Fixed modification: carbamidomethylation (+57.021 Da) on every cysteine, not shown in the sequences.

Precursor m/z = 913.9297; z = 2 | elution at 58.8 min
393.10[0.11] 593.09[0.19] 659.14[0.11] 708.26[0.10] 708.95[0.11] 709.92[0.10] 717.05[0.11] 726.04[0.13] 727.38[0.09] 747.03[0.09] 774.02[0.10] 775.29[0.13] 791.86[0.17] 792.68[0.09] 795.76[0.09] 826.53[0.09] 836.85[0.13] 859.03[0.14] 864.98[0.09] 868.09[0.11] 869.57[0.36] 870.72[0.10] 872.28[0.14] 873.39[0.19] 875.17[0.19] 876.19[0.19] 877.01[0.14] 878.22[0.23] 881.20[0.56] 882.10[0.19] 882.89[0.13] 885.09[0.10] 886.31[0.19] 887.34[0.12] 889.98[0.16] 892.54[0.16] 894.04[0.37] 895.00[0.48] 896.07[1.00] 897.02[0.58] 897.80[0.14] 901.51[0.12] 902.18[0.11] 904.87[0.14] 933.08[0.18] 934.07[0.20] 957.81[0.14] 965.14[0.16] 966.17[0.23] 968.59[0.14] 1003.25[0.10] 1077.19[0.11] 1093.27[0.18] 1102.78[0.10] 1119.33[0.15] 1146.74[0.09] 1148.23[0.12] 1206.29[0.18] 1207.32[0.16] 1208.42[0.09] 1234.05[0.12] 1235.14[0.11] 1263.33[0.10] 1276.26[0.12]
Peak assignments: y3 +FVK 393.10; y5 +AE 593.09; y7 +WD 894.04; y8 +A 965.14; y9 +K 1093.27; y10 +L 1206.29; b9 933.08; b10 +W 1119.33; precursor-H2O++ 904.87; y10 M+1 1207.32
Leading candidate: SSSDDELKAWDAEFVK
Probability: 99%
Close rivals: none
Mods: none
Monoisotopic mass: 1825.8370 Da
Share of listed intensity explained: 16%
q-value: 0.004

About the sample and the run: Protease: trypsin. For these spectra the fragmentation method was CID. The fragment scans are low resolution (about ±0.5 m/z).